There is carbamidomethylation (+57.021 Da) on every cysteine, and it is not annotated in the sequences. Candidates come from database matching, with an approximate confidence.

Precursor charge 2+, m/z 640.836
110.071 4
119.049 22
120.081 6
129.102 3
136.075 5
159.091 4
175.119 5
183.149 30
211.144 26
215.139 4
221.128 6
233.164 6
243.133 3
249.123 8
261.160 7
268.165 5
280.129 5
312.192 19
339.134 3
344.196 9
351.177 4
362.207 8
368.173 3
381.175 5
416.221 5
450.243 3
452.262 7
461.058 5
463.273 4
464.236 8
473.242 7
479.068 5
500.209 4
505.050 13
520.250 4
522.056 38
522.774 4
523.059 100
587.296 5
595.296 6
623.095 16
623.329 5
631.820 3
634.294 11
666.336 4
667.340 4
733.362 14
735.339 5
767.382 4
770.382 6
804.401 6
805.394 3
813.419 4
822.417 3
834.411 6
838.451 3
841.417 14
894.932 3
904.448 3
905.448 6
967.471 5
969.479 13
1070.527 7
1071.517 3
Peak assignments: immonium H (110.071); immonium F (120.081); a2 (183.149); b2 (211.144); b3 (312.192); int(VHN) (351.177); b8(2+) (416.221); int(VHNV) (450.243); b9-H2O(2+) (464.236); b9(2+) (473.242); int(PADVH) (520.250); b10(2+) (522.774); y5 (587.296); int(PADVHN) (634.294); b8-H2O (813.419); y9 (969.479); y10 (1070.527)
Best hit: PLTPADVHNVAF
Match confidence: 0.99
Mods: none | Intensity explained: 28% | Bonds covered: 6 of 11 | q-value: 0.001 | Species: Mycobacterium tuberculosis | Measured neutral mass: 1279.657 Da | Residues whose order the peaks leave open: P1-L2, P4-V7, A11-F12

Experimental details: Source organism: Mycobacterium tuberculosis H37Rv. Digest: trypsin. These spectra were measured on Orbitrap Eclipse.